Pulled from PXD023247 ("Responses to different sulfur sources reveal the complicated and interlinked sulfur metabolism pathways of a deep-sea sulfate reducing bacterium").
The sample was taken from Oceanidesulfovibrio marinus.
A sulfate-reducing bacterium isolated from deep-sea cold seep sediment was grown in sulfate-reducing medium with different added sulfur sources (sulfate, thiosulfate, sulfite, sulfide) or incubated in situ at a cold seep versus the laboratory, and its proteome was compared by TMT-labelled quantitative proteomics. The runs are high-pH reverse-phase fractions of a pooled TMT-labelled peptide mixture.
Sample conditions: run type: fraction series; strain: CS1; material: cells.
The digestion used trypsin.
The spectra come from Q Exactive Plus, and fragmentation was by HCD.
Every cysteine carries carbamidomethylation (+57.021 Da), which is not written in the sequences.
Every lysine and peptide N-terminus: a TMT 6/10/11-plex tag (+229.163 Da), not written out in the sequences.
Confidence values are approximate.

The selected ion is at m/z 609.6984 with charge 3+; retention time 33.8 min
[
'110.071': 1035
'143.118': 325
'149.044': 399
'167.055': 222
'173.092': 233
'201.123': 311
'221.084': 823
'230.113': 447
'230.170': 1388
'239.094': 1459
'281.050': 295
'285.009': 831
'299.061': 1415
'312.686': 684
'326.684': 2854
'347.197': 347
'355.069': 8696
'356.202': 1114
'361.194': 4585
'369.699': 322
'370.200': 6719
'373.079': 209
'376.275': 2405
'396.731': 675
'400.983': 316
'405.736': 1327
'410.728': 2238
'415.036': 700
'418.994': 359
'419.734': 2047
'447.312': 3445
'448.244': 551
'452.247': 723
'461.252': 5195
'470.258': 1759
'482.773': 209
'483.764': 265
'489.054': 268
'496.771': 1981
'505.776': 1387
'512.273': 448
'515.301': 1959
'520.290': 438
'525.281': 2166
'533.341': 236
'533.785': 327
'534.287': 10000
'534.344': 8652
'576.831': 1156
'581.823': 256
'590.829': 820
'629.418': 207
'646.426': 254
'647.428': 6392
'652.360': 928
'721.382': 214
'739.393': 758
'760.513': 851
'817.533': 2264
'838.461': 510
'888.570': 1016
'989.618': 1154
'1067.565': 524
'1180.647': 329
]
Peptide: GLDHSVTAGIISAK, confident, 99%
Formula: C75[13C]8H141N19[15N]2O24; Calculated mass: 1826.0667 Da; Precursor error: +3.6 ppm; Intensity explained: 75%; Bonds covered: 11 of 13; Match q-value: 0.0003
Matched peaks: 376.28 (y1 +K); 447.31 (y2 +A); 534.34 (y3 +S); 647.43 (y4 +I); 760.51 (y5 +I); 817.53 (y6 +G); 888.57 (y7 +A); 989.62 (y8 +T); 515.30 (b3 +GLD); 652.36 (b4 +H); 326.68 (b4++); 739.39 (b5 +S); 370.20 (b5++); 838.46 (b6 +V); 419.73 (b6++); 470.26 (b7++ +T); 505.78 (b8++ +A); 1067.57 (b9 +G); 534.29 (b9++); 1180.65 (b10 +I); 590.83 (b10++); 629.42 (y4-H2O); 721.38 (b5-H2O); 361.19 (b5-H2O++); 410.73 (b6-H2O++); 461.25 (b7-H2O++); 496.77 (b8-H2O++); 525.28 (b9-H2O++); 581.82 (b10-H2O++); 173.09 (internal TA); 201.12 (internal VT); 230.11 (internal TAG); 110.07 (imm(H)); 230.17 (cleaved tag)